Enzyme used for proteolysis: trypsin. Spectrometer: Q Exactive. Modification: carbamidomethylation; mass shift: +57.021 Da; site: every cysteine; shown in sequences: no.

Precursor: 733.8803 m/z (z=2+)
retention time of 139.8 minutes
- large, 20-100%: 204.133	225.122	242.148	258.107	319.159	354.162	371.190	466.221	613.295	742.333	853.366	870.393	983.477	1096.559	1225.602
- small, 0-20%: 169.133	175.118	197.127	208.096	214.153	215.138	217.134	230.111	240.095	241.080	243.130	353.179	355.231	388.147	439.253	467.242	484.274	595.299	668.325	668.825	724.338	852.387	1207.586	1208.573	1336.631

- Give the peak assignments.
  242.15 = b2, 371.19 = b3, 1225.60 = y10, 983.48 = y8, 613.30 = y5, 258.11 = QE internal, 225.12 = b2-NH3, 204.13 = y2, 742.33 = y6, 870.39 = y7, 853.37 = y7-NH3, 466.22 = y4, 1096.56 = y9, 319.16 = y3, 354.16 = b3-NH3, 484.27 = b4, 467.24 = b4-NH3, 1336.63 = y11-NH3, 215.14 = EL-CO internal, 243.13 = EL internal, 1208.57 = y10-NH3, 1207.59 = y10-H2O, 353.18 = b3-H2O, 230.11 = QE-CO internal, 668.83 = y11-NH3(2+), 240.10 = QE-H2O internal, 355.23 = LLQ internal, 852.39 = y7-H2O, 668.33 = y11-H2O(2+), 214.15 = a2

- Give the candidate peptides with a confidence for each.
  IQELLQEFFDGK [almost certain]

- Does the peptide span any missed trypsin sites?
  There are none.

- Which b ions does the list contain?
  b2, b3 and b4.

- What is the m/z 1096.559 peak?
  The identity of the m/z 1096.559 peak is y9: the last 9 residues (LLQEFFDGK), charge 1+.

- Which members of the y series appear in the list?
  y2, y3, y4, y5, y6, y7, y8, y9 and y10.